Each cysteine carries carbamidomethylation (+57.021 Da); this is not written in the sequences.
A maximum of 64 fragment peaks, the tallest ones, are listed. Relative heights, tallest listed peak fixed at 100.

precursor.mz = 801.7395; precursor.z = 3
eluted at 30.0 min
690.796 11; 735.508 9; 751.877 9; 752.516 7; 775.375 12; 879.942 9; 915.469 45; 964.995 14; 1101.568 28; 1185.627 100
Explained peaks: 775.375 y7, 879.942 y17^2+, 915.469 y18^2+, 964.995 y19^2+, 1185.627 y11
Rank 1: TTNSAVAAMEGGKPTIVTNAEGQR
Probability correct: 0.60

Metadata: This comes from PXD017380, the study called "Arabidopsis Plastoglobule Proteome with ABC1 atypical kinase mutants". Material from Arabidopsis thaliana was analysed. The sample: strain: Col-0; time: 2.5 weeks growth; medium: soil, 16 hour photoperiod. Protease used: trypsin. Instrument = Q Exactive.